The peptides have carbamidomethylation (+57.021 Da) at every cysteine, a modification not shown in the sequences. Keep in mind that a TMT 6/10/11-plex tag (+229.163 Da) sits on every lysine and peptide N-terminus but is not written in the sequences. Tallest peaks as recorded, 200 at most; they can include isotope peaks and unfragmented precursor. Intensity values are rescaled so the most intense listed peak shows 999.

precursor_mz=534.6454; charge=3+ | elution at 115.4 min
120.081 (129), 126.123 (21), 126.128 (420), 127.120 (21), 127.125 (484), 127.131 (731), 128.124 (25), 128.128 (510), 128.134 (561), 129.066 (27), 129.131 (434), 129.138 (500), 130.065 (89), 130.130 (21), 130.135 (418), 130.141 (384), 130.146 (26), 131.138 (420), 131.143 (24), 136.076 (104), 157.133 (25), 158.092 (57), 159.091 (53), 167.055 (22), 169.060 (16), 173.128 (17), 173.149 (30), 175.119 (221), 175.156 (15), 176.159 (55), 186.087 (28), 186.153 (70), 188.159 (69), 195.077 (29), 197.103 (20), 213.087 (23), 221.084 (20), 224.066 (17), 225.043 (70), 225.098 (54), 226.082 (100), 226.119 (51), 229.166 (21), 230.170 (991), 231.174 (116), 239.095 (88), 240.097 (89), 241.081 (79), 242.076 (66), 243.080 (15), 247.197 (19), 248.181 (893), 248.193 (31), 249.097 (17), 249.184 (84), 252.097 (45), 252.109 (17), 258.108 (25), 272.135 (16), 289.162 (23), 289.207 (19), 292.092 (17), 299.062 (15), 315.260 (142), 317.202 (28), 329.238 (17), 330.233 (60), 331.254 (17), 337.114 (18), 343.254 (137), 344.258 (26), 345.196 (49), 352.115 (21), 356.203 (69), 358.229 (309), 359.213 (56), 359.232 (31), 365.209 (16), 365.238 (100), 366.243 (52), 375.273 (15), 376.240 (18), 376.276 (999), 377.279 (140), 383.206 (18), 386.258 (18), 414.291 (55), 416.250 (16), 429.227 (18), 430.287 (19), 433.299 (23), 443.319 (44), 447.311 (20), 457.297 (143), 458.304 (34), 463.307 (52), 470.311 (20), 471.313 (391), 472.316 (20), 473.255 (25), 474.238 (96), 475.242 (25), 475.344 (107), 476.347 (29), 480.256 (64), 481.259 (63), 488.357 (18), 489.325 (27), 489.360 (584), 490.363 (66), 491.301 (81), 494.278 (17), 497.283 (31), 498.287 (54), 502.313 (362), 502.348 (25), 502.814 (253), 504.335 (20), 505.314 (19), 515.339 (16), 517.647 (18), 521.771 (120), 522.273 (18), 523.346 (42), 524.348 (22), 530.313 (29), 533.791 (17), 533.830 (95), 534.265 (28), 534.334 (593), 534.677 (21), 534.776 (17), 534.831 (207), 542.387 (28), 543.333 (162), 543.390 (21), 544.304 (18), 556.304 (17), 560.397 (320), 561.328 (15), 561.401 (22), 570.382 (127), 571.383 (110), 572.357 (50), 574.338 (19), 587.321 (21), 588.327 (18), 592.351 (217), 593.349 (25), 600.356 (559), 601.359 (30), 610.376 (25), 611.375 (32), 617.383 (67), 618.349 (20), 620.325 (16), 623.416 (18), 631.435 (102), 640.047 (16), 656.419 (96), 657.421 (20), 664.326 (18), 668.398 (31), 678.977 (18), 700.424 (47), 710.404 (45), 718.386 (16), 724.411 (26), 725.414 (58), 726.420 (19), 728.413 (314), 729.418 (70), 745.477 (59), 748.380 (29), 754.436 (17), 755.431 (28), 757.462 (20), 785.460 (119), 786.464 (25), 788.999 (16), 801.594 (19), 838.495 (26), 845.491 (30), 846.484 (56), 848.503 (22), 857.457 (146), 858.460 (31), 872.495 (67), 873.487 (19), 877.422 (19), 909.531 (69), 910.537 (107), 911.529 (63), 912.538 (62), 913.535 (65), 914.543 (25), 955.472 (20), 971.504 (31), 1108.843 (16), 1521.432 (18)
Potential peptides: {"QLEQENAALK": "high, 99%"}
Mods: only the fixed ones; Calculated mass: 1600.9190 Da; Intensity explained: 54%; Bond coverage: 9 of 9; Protein match: Golgin subfamily A member 1 (GOLGA1, Q92805); Residues: 439-448; Observed mass: 1600.914 Da
Interpreted peaks:
  376.276 y(1)
  230.170 cleaved tag
  127.131 reporter
  489.360 y(2)
  128.134 reporter
  600.356 b(3)
  128.128 reporter
  129.138 reporter
  127.125 reporter
  129.131 reporter
  126.128 reporter
  131.138 reporter
  130.135 reporter
  471.313 b(2)
  130.141 reporter
  560.397 y(3)
  728.413 b(4)
  358.229 b(1)
  857.457 b(5)
  377.279 y(1) iso1
  231.174 cleaved tag iso1
  631.435 y(4)
  729.418 b(4) iso1
  490.363 y(2) iso1
  330.233 a(1)
  745.477 y(5)
  572.357 a(3)
  700.424 a(4)
  710.404 b(4)-H2O
  443.319 a(2)
  359.232 b(1) iso1
  858.460 b(5) iso1
  971.504 b(6)
  601.359 b(3) iso1
  542.387 y(3)-H2O
  130.146 reporter
  128.124 reporter
  131.143 reporter
  561.401 y(3) iso1
  543.390 y(3)-H2O iso1
  127.120 reporter
  130.130 reporter
  126.123 reporter
  472.316 b(2) iso1

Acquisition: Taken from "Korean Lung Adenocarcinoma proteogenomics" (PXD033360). Sample: Homo sapiens. Sample details: material: lung tissue; clinical group: never-smoker lung adenocarcinoma without EGFR or ALK alteration; extract: tryptic peptides, high-pH reversed-phase fraction, global proteome; fraction: 7. The peptides come from proteins digested with trypsin. Instrument and fragmentation method: Q Exactive, HCD.